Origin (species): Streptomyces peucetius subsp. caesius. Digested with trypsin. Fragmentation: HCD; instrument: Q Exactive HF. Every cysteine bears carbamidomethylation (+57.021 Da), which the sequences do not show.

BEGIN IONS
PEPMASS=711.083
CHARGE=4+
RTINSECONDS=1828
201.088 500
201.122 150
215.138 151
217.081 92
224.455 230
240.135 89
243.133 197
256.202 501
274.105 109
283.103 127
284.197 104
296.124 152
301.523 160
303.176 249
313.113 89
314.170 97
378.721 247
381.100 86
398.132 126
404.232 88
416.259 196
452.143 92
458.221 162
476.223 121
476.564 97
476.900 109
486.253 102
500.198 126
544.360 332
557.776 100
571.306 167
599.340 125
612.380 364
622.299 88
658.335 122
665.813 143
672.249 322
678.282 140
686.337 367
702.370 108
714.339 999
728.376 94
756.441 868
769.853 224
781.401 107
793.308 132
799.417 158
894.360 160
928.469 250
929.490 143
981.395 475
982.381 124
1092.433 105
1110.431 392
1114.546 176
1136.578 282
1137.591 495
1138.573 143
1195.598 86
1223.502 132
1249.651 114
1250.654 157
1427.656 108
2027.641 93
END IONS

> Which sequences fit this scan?
AEKELDIEGNDAEPSEGEGDPDKIQR
Certainty: 99%

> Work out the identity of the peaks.
mz,ion
303.176,y2
416.259,y3
544.360,y4
756.441,y6
378.721,y6^2
1114.546,y10
557.776,y10^2
622.299,y11^2
665.813,y12^2
1427.656,y13
714.339,y13^2
476.564,y13^3
201.088,b2
458.221,b4
571.306,b5
686.337,b6
799.417,b7
928.469,b8
769.853,y14-H2O^2
781.401,b7-H2O
658.335,a6
215.138,EL-CO internal
217.081,SE internal
243.133,EL internal
274.105,SEG internal
486.253,KELD internal
500.198,PSEGE internal
476.900,y13^3 iso1

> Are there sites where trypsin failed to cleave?
The enzyme failed to cut after K3 and K23, giving a count of 2.